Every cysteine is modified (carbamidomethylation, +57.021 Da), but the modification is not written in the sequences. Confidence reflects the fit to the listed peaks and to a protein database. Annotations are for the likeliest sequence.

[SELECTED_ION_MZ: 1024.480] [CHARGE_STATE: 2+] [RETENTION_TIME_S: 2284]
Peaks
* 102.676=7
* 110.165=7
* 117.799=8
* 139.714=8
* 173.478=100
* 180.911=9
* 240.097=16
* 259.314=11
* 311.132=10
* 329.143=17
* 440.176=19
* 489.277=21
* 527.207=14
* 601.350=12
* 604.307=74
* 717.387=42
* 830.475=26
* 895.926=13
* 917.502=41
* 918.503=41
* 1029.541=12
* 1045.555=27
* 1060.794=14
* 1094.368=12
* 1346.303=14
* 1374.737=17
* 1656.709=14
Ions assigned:
ion	m/z
y4+	489.28
y5+ +D	604.31
y6+ +I	717.39
y7+ +L	830.48
y8+ +S	917.50
y9+ +Q	1045.56
y16++	895.93
b3+ +EQA	329.14
b2-H2O+	240.10
b3-H2O+	311.13
b4-H2O+	440.18
b5-H2O+	527.21
y8+ isotope	918.50
Candidates:
  EQAESESNQQSLIDSLNR	fairly high, 90%
Mods: none
Theoretical neutral mass: 2046.9454 Da
Backbone bonds with an ion: 8 of 17
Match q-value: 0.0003

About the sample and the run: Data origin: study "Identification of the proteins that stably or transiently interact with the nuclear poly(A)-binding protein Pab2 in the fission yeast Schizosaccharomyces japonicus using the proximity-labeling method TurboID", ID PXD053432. Origin (species): Schizosaccharomyces japonicus. Experimental condition: material: vegetative cells; genotype: Pab2-TurboID fusion; treatment: bait: Pab2-TurboID proximity labeling; extract: streptavidin enrichment of biotinylated proteins. Proteolysis was carried out with trypsin. These are HCD spectra acquired on Orbitrap Fusion.